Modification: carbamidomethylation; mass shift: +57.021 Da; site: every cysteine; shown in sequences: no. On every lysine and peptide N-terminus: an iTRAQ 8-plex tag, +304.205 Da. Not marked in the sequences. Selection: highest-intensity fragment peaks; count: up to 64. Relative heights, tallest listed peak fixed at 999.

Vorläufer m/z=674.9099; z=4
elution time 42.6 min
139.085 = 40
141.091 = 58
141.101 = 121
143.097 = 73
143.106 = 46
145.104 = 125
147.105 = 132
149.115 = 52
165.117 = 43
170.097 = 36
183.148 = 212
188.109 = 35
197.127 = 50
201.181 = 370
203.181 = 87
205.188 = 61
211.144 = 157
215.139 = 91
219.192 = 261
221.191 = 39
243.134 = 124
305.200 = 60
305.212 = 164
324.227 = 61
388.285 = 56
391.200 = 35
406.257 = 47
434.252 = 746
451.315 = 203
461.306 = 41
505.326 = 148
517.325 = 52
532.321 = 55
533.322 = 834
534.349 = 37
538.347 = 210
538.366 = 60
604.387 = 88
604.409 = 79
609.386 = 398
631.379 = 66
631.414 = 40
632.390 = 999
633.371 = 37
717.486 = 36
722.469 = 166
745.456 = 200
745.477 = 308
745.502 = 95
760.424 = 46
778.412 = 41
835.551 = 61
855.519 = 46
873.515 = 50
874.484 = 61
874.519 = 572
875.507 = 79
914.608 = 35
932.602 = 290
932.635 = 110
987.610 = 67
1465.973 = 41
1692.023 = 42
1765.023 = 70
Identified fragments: 451.315 is y1 +K; 538.347 is y2 +S; 609.386 is y3 +A; 305.200 is y3^2; 722.469 is y4 +L; 835.551 is y5 +L; 932.602 is y6 +P; 1465.973 is y8 +TK; 855.519 is y10^2 +ED; 434.252 is b1 +E; 533.322 is b2 +V; 632.390 is b3 +V; 745.477 is b4 +I; 874.519 is b5 +E; 987.610 is b6 +I; 1765.023 is b10; 914.608 is y6-H2O; 1692.023 is y10-H2O; 874.484 is b10-NH3^2; 406.257 is a1; 505.326 is a2; 604.387 is a3; 183.148 is int. PL-CO; 211.144 is int. PL; 215.139 is int. IE-CO; 243.134 is int. IE; 324.227 is int. PLL; 305.212 is cleaved tag
Shortlist:
1. EVVIEIEDTKPLLASK | very high, 99%
PTMs: only the fixed ones
Chemical formula: C101[13C]21H210N27[15N]3O36
Intensity explained: 69%
Bond coverage: 13 of 15
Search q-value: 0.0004
Protein match: Myoferlin (Myof, Q69ZN7)
Residues: 1414-1429

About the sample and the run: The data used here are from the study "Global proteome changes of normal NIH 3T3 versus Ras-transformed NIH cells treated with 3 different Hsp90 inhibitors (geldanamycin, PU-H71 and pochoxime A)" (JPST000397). Origin (species): Mus musculus. Experimental condition: material: cultured fibroblast cells; time: 24 h treatment; medium: DMEM with 10% fetal bovine serum; mixed in run: normal NIH-3T3 and Ras-transformed NIH-3T3 cells treated with vehicle (DMSO), geldanamycin, PU-H71 or pochoxime A. Proteins were cut into peptides with trypsin. Acquisition instrument: TripleTOF 5600.